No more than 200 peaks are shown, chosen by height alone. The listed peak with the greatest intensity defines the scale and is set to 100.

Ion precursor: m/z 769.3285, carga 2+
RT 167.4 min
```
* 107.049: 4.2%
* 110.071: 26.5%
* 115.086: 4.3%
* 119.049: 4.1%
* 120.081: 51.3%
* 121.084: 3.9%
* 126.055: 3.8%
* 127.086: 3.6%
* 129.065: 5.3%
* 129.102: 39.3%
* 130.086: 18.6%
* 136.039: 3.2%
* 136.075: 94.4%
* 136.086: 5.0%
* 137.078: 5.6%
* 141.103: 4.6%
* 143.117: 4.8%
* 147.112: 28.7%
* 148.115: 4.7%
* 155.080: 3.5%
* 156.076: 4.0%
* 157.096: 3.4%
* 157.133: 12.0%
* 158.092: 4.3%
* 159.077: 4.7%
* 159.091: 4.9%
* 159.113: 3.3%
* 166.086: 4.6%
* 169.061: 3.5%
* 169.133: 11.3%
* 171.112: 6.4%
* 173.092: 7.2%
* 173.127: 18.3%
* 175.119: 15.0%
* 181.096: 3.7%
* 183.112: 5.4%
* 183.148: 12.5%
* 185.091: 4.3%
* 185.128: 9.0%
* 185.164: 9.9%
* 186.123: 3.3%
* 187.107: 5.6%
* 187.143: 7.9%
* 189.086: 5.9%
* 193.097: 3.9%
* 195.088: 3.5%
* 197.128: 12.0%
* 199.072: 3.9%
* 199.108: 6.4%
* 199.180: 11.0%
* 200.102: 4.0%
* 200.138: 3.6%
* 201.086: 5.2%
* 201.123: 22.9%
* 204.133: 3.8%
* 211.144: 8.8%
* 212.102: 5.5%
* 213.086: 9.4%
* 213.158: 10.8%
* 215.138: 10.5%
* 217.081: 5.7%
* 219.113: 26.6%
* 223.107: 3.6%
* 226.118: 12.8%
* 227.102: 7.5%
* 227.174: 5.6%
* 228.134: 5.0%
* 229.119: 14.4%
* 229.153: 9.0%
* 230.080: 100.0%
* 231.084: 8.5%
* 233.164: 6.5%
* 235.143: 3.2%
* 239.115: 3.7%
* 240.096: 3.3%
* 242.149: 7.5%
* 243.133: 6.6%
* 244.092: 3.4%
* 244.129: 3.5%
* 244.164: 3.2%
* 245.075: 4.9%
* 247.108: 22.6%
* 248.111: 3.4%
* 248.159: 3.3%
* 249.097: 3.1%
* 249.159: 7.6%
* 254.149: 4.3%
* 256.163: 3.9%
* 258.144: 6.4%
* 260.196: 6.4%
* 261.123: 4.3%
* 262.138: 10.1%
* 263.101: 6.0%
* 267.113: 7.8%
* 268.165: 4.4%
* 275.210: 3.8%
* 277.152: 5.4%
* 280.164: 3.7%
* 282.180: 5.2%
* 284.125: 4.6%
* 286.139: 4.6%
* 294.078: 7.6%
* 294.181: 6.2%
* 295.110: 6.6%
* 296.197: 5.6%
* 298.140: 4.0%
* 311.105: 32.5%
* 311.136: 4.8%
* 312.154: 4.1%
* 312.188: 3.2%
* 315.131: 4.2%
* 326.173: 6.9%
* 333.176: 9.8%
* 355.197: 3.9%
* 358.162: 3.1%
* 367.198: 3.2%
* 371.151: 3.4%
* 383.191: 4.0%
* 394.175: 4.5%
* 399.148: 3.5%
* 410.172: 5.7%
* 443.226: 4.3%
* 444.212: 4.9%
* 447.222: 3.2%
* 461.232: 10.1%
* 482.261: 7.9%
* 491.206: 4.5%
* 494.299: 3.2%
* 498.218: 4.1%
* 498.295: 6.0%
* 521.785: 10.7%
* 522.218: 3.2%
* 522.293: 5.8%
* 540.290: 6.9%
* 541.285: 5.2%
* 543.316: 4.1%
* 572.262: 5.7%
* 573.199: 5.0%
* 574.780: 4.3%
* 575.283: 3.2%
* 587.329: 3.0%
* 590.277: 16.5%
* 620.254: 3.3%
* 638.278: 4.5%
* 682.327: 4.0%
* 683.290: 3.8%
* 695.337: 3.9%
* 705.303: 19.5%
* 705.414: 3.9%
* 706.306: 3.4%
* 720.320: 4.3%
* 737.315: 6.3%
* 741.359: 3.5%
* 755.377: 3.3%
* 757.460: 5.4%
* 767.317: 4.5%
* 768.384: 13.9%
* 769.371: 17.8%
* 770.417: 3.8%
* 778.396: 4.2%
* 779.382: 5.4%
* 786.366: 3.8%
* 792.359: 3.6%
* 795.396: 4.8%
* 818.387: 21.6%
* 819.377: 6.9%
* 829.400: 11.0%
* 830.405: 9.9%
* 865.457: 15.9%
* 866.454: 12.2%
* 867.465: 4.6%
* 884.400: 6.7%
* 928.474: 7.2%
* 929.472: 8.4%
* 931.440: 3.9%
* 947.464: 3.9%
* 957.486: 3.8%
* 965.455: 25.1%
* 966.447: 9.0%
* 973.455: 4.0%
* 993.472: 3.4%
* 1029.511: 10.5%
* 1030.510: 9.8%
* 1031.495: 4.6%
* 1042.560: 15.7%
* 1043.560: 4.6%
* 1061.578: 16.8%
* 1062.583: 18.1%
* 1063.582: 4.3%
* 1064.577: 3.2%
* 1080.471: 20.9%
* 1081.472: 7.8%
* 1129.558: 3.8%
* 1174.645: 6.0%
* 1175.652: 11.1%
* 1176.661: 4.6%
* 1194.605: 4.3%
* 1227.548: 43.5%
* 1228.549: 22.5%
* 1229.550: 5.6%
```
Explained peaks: 147.112 = y1+, 262.138 = y2+, 333.176 = y3+, 461.232 = y4+, 590.277 = y5+, 705.303 = y6+, 818.387 = y7+, 965.455 = y8+, 1080.471 = y9+, 1227.548 = y10+, 311.105 = b2+, 573.199 = b4+, 129.102 = y1-H2O+, 130.086 = y1-NH3+, 244.129 = y2-H2O+, 443.226 = y4-H2O+, 572.262 = y5-H2O+, 247.108 = b2-CH4SO+, 394.175 = b3-CH4SO+, 315.131 = internal QAD, 358.162 = internal LDE, 410.172 = internal FDF, 120.081 = immonium F, 136.075 = immonium Y, 121.084 = immonium F isotope, 137.078 = immonium Y isotope, 148.115 = y1+ isotope, 248.111 = b2-CH4SO+ isotope, 706.306 = y6+ isotope, 1081.472 = y9+ isotope, 1228.549 = y10+ isotope, 1229.550 = y10+ 2nd isotope
Candidates, best first:
#1 YM[Oxidation]FDFLDEQADK [99%]
Mods: oxidation on M2; Formula: C69H96N14O24S; Calculated monoisotopic mass: 1536.6443 Da; Error: -1.2 ppm; Intensity explained: 32%; Neutral mass: 1536.642 Da

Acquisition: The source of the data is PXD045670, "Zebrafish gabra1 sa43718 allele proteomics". The sample material stems from Danio rerio. Conditions of this sample: material: whole brain homogenate. Digested with trypsin. Spectrometer: Q Exactive.